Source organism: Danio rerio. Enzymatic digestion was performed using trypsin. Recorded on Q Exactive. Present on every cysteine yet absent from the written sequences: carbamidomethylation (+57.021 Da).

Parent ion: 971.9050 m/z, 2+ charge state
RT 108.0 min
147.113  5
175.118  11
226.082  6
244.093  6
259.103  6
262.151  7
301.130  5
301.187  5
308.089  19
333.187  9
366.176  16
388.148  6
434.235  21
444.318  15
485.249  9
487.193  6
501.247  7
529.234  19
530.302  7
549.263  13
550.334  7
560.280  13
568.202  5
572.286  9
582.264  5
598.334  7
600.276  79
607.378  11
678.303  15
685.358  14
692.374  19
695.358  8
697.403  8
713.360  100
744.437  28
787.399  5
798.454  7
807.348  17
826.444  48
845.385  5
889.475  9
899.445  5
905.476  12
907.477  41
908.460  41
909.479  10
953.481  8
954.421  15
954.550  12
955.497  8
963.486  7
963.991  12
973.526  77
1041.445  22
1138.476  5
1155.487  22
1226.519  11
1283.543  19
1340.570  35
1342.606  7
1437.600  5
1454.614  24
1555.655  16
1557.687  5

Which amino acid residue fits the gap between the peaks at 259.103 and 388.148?
The two peaks differ by 129.045; this matches glutamate (E), residue mass 129.043.

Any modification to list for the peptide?
No modification to report.

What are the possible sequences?
1. SGNETNGGANSFEEDTASR (confidence 0.99)

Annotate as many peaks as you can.
175.118 = y1 | 262.151 = y2 | 333.187 = y3 | 434.235 = y4 | 549.263 = y5 | 678.303 = y6 | 807.348 = y7 | 954.421 = y8 | 1041.445 = y9 | 1155.487 = y10 | 1226.519 = y11 | 1283.543 = y12 | 1340.570 = y13 | 1454.614 = y14 | 1555.655 = y15 | 259.103 = b3 | 388.148 = b4 | 1138.476 = y10-17 | 1437.600 = y14-17